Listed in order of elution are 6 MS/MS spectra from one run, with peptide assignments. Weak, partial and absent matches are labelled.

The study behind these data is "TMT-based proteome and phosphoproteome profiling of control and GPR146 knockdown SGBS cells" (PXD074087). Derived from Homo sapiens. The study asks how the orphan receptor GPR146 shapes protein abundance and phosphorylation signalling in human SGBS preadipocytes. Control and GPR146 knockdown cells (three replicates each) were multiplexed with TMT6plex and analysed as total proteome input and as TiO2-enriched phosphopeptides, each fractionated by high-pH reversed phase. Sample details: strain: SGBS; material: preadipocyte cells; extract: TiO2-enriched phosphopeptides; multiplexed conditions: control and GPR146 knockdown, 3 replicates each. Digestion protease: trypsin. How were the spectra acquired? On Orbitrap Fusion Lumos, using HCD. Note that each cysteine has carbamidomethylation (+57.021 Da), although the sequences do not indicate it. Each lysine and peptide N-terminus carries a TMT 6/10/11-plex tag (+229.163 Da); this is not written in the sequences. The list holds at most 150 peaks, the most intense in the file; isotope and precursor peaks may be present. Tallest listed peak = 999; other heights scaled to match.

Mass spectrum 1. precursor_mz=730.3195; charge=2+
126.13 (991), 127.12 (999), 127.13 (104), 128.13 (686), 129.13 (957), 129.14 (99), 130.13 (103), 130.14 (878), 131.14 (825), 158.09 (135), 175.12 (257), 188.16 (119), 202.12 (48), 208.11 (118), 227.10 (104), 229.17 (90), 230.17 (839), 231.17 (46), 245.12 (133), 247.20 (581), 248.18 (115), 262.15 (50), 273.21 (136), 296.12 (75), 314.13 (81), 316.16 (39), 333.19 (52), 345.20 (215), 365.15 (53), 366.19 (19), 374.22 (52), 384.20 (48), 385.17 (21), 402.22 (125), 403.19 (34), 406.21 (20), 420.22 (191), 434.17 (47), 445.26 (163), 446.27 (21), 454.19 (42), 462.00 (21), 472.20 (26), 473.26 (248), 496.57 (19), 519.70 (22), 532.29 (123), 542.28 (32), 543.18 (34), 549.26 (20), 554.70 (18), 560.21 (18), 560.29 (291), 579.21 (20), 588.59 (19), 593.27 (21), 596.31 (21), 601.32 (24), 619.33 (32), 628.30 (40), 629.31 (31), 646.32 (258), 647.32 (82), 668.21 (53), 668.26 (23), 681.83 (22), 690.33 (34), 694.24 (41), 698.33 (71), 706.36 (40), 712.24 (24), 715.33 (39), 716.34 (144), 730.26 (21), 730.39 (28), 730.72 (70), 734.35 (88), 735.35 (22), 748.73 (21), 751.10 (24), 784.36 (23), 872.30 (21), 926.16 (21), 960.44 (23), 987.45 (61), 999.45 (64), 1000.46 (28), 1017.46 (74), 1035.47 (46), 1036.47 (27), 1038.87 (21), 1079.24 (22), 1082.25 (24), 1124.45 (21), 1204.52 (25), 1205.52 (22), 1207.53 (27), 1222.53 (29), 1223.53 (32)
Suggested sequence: DGASSS(ph)PESASR
Certainty: 95%
Other possibilities: none
Precursor mass error: +3.7 ppm | Matched intensity: 77% | Observed mass: 1458.624 Da
Marked peaks: 127.12 tag reporter; 126.13 tag reporter; 129.13 tag reporter; 130.14 tag reporter; 230.17 tag ion; 131.14 tag reporter; 128.13 tag reporter; 560.29 b4+; 646.32 y6+; 175.12 y1+; 473.26 b3+; 345.20 b1+; 420.22 y4+; 445.26 a3+; 716.34 b6-H3PO4+; 158.09 y1-NH3+; 245.12 y2-NH3+; 402.22 b2+; 532.29 a4+; 127.13 tag reporter; 227.10 int PE; 130.13 tag reporter; 129.14 tag reporter; 647.32 y6+ isotope; 314.13 int PES; 296.12 int PES-H2O; 1017.46 y11-H3PO4+; 333.19 y3+; 374.22 a2+; 262.15 y2+; 231.17 tag ion isotope; 628.30 y6-H2O+; 715.33 y7-H3PO4+; 316.16 y3-NH3+; 403.19 y4-NH3+; 542.28 b4-H2O+; 472.20 int PESAS; 960.44 y10-H3PO4+; 385.17 int PESA; 446.27 a3+ isotope; 549.26 y5+

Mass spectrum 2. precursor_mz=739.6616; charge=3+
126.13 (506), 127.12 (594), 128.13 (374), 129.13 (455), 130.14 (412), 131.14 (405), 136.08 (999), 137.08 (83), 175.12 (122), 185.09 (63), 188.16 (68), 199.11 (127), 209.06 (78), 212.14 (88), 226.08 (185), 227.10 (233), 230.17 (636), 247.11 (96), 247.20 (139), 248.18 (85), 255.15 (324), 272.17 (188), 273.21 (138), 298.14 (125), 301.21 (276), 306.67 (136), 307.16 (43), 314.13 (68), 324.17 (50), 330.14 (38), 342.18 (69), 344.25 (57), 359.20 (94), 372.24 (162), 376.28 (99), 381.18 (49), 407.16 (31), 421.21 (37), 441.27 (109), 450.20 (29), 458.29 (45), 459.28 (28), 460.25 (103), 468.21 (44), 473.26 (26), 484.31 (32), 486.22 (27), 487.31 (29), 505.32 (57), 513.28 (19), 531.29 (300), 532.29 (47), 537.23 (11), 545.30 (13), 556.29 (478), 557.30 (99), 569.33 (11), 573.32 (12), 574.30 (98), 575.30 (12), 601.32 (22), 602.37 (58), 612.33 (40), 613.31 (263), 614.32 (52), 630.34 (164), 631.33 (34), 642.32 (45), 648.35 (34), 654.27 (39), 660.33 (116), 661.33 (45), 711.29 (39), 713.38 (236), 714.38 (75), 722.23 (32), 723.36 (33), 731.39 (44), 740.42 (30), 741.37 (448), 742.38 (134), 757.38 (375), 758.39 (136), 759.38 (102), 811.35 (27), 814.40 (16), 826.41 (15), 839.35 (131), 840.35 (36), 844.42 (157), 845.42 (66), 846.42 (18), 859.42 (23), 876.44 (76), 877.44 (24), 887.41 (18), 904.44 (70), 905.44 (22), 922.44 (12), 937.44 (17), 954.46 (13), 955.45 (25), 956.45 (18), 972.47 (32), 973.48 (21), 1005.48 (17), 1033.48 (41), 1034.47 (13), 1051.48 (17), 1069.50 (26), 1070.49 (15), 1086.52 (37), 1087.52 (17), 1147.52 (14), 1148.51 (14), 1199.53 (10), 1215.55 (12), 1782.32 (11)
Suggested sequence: AAS(ph)DGQYENQSPEATSPR
Certainty: 99%
Other possibilities: none
Precursor mass error: +2.0 ppm | Matched intensity: 80% | Observed mass: 2215.963 Da
Marked peaks: 136.08 immonium Y; 230.17 tag ion; 127.12 tag reporter; 126.13 tag reporter; 556.29 b4-H3PO4+; 129.13 tag reporter; 741.37 b6-H3PO4+; 130.14 tag reporter; 131.14 tag reporter; 757.38 y7+; 128.13 tag reporter; 255.15 y2-NH3+; 531.29 y5+; 301.21 b1+; 613.31 b5-H3PO4+; 227.10 int PE; 272.17 y2+; 372.24 b2+; 844.42 y8+; 273.21 a1+; 758.39 y7+ isotope; 742.38 b6-H3PO4+ isotope; 839.35 b6+; 199.11 int PE-CO; 298.14 int PEA; 175.12 y1+; 660.33 y6+; 441.27 b3-H3PO4+; 460.25 y4+; 759.38 y7+ 2nd isotope; 557.30 b4-H3PO4+ isotope; 359.20 y3+; 137.08 immonium Y isotope; 904.44 b7-H3PO4+; 342.18 y3-NH3+; 314.13 int SPE; 845.42 y8+ isotope; 185.09 int SP; 344.25 a2+; 614.32 b5-H3PO4+ isotope; 532.29 y5+ isotope; 661.33 y6+ isotope; 642.32 y6-H2O+; 1033.48 b8-H3PO4+; 711.29 b5+; 654.27 b4+; 330.14 int NQS; 1086.52 y10+; 840.35 b6+ isotope; 972.47 y9+; 407.16 int YEN; 486.22 int PEATS; 811.35 a6+; 1069.50 y10-NH3+; 955.45 y9-NH3+; 905.44 b7-H3PO4+ isotope; 973.48 y9+ isotope; 513.28 y5-H2O+; 956.45 y9-NH3+ isotope; 846.42 y8+ 2nd isotope; 1087.52 y10+ isotope; 1070.49 y10-NH3+ isotope; 826.41 y8-H2O+; 1147.52 b9-H3PO4+; 1148.51 b9-H3PO4+ isotope; 1034.47 b8-H3PO4+ isotope; 954.46 y9-H2O+; 1215.55 y11+

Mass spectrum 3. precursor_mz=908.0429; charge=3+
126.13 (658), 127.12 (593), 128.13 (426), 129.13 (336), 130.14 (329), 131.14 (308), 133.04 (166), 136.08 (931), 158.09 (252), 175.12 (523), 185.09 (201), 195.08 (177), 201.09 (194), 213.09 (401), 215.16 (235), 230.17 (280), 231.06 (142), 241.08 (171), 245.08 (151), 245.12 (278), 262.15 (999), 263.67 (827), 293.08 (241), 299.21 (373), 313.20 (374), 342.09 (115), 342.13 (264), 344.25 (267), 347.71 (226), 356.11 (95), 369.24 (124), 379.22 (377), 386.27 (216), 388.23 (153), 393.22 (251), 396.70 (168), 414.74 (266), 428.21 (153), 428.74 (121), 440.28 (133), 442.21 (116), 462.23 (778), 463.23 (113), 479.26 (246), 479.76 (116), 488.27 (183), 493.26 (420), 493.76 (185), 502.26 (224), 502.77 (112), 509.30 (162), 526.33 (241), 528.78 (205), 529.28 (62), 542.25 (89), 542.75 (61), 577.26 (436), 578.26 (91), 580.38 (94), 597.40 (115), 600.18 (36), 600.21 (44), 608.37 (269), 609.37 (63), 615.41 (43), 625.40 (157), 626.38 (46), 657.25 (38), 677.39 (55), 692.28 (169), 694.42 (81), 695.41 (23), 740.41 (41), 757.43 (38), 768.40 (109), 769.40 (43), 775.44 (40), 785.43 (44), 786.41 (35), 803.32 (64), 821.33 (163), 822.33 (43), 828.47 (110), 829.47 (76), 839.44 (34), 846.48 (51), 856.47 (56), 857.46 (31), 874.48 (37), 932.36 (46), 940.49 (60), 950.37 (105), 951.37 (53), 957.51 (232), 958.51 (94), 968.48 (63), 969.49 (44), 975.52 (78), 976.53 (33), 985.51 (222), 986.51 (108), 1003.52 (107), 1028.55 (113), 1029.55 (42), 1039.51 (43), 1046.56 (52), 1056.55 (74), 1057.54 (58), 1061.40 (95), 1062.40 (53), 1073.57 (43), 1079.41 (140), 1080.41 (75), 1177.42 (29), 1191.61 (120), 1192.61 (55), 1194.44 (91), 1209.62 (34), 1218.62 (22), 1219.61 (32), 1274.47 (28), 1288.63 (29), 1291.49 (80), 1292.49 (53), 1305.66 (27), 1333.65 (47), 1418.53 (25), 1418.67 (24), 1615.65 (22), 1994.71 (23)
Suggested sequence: RAS(ph)VCAEAYNPDEEEDDAESR
Certainty: 99%
Other possibilities: none
Precursor mass error: +0.2 ppm | Matched intensity: 67% | Observed mass: 2721.107 Da
Marked peaks: 262.15 y2+; 136.08 immonium Y; 263.67 b3-H3PO4++; 462.23 y4+; 126.13 tag reporter; 127.12 tag reporter; 175.12 y1+; 577.26 y5+; 128.13 tag reporter; 493.26 b7-H3PO4++; 213.09 int PD; 313.20 b4-H3PO4++; 129.13 tag reporter; 130.14 tag reporter; 131.14 tag reporter; 230.17 tag ion; 245.12 y2-NH3+; 342.13 int PDE; 158.09 y1-NH3+; 393.22 b5-H3PO4++; 526.33 b3-H3PO4+; 985.51 b7-H3PO4+; 386.27 b1+; 528.78 b8-H3PO4++; 185.09 int PD-CO; 201.09 int AE; 493.76 b7-H3PO4++ isotope; 692.28 y6+; 133.04 immonium C(cam); 821.33 y7+; 625.40 b4-H3PO4+; 245.08 int DE; 231.06 int DD; 1079.41 y9+; 440.28 b2-NH3+; 428.74 b6-H3PO4++; 442.21 b5++; 463.23 y4+ isotope; 986.51 b7-H3PO4+ isotope; 950.37 y8+; 1061.40 y9-H2O+; 578.26 y5+ isotope; 1194.44 y10+; 542.25 b7++; 1291.49 y11+; 1080.41 y9+ isotope; 1056.55 b8-H3PO4+; 803.32 y7-H2O+; 529.28 b8-H3PO4++ isotope; 542.75 b7++ isotope; 1057.54 b8-H3PO4+ isotope; 856.47 b6-H3PO4+; 951.37 y8+ isotope; 1062.40 y9-H2O+ isotope; 1292.49 y11+ isotope; 1333.65 b10-H3PO4+; 932.36 y8-H2O+; 785.43 b5-H3PO4+; 600.21 int PDEEE; 822.33 y7+ isotope; 1219.61 b9-H3PO4+; 1177.42 y10-NH3+; 1274.47 y11-NH3+

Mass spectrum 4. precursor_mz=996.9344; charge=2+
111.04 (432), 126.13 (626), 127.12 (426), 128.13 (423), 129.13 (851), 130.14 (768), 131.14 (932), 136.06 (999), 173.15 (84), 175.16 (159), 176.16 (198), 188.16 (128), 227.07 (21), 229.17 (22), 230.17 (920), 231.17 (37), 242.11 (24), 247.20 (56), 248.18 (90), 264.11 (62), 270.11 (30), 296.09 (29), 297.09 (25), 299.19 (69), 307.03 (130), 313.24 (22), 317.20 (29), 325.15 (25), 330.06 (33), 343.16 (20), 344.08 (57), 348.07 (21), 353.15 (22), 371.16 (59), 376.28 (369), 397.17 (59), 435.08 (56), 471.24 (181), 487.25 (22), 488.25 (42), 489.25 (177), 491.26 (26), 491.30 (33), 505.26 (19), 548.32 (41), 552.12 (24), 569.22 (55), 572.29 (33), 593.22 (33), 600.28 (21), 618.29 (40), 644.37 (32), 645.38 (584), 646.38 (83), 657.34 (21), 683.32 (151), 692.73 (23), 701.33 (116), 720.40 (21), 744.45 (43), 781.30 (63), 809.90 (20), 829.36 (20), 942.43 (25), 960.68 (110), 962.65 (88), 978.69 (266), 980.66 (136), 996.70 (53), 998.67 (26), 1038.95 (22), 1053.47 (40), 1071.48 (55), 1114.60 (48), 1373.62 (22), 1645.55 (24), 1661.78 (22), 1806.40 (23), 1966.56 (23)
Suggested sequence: S(ph)GDET(ph)PGSEVPGDK
Certainty: 85%
Other possibilities: S(ph)GDETPGS(ph)EVPGDK (confidence 10%); SGDET(ph)PGS(ph)EVPGDK (confidence 5%)
Too few site-determining ions to place the modification firmly.
Precursor mass error: +0.5 ppm | Matched intensity: 60% | Observed mass: 1991.854 Da
Marked peaks, taking the likeliest candidate: 131.14 tag reporter; 230.17 tag ion; 129.13 tag reporter; 130.14 tag reporter; 126.13 tag reporter; 645.38 y4+; 127.12 tag reporter; 128.13 tag reporter; 376.28 y1+; 471.24 b3-H3PO4+; 646.38 y4+ isotope; 781.30 b5-H3PO4+; 371.16 int PGSE; 397.17 b1+; 569.22 b3+; 1114.60 y9+; 744.45 y5+; 548.32 y3+; 231.17 tag ion isotope; 491.30 y2+; 270.11 int PGD; 242.11 int PGS; 600.28 b4-H3PO4+

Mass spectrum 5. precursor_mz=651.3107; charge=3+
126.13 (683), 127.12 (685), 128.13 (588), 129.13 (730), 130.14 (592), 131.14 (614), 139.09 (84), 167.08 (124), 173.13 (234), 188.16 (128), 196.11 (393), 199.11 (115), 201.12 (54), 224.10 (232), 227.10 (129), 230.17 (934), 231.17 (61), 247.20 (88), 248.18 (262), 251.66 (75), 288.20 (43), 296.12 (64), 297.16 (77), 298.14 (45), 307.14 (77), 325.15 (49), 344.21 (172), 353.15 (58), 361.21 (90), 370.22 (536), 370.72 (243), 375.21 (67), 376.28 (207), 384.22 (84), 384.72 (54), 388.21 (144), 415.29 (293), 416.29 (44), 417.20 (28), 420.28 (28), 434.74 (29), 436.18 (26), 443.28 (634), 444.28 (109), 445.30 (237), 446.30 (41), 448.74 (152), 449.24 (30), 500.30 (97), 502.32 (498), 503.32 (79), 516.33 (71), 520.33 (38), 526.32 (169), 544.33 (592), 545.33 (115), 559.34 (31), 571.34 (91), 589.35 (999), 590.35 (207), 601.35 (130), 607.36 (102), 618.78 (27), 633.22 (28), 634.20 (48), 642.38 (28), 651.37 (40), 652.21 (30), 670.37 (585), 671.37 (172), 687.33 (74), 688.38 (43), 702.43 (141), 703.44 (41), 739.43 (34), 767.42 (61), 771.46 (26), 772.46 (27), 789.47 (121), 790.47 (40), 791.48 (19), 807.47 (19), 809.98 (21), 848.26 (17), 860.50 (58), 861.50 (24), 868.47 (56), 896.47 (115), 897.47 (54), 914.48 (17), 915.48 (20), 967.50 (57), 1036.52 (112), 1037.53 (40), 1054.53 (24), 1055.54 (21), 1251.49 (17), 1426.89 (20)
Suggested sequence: GGVTGS(ph)PEASISGS(ph)K
Certainty: 98%
Other possibilities: none
Precursor mass error: -0.2 ppm | Matched intensity: 74% | Observed mass: 1950.910 Da
Marked peaks: 589.35 y4-H3PO4+; 230.17 tag ion; 129.13 tag reporter; 127.12 tag reporter; 126.13 tag reporter; 443.28 b3+; 131.14 tag reporter; 544.33 b4+; 130.14 tag reporter; 128.13 tag reporter; 670.37 b6-H3PO4+; 502.32 y3-H3PO4+; 415.29 a3+; 445.30 y2-H3PO4+; 173.13 int VT-CO; 376.28 y1+; 590.35 y4-H3PO4+ isotope; 344.21 b2+; 671.37 b6-H3PO4+ isotope; 526.32 b4-H2O+; 702.43 y5-H3PO4+; 601.35 b5+; 227.10 int PE; 789.47 y6-H3PO4+; 199.11 int PE-CO; 896.47 b8-H3PO4+; 545.33 b4+ isotope; 444.28 b3+ isotope; 503.32 y3-H3PO4+ isotope; 251.66 y3-H3PO4++; 687.33 y4+; 516.33 a4+; 231.17 tag ion isotope; 767.42 b7-H3PO4+; 860.50 y7-H3PO4+; 967.50 b9-H3PO4+; 897.47 b8-H3PO4+ isotope; 201.12 int VT; 298.14 int PEA; 416.29 a3+ isotope; 703.44 y5-H3PO4+ isotope; 446.30 y2-H3PO4+ isotope; 790.47 y6-H3PO4+ isotope; 861.50 y7-H3PO4+ isotope; 1054.53 b10-H3PO4+; 1055.54 b10-H3PO4+ isotope; 791.48 y6-H3PO4+ 2nd isotope

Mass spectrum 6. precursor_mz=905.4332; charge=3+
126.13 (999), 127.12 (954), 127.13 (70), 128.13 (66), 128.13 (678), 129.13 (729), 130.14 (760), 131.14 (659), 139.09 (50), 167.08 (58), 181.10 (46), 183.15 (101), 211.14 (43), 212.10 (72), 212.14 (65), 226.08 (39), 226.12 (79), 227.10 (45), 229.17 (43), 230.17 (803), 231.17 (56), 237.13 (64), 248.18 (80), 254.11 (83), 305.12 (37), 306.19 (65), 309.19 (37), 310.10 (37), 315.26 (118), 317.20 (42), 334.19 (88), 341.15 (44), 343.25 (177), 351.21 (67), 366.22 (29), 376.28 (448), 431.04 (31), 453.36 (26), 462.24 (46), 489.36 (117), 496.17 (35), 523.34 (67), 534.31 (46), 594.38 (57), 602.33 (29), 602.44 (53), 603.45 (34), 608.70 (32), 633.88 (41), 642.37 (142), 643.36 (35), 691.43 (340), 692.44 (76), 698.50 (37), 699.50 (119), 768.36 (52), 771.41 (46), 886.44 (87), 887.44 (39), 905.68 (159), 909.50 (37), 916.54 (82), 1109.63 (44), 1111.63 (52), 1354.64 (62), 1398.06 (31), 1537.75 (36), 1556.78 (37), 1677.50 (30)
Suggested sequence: LPSDEDESGTEESDNT(ph)PLLK
Certainty: 50%
Other possibilities: LPSDEDES(ph)GTEESDNTPLLK (confidence 15%); LPSDEDESGTEES(ph)DNTPLLK (confidence 15%); LPSDEDESGT(ph)EESDNTPLLK (confidence 5%)
Too few site-determining ions to place the modification firmly.
Observed mass: 2713.278 Da
Marked peaks, taking the likeliest candidate: 126.13 tag reporter; 127.12 tag reporter; 230.17 tag ion; 130.14 tag reporter; 129.13 tag reporter; 128.13 tag reporter; 131.14 tag reporter; 376.28 y1+; 343.25 b1+; 642.37 b4+; 699.50 y4+; 315.26 a1+; 489.36 y2+; 886.44 b6+; 127.13 tag reporter; 128.13 tag reporter; 231.17 tag ion isotope; 602.44 y3+; 771.41 b5+; 887.44 b6+ isotope; 643.36 b4+ isotope; 603.45 y3+ isotope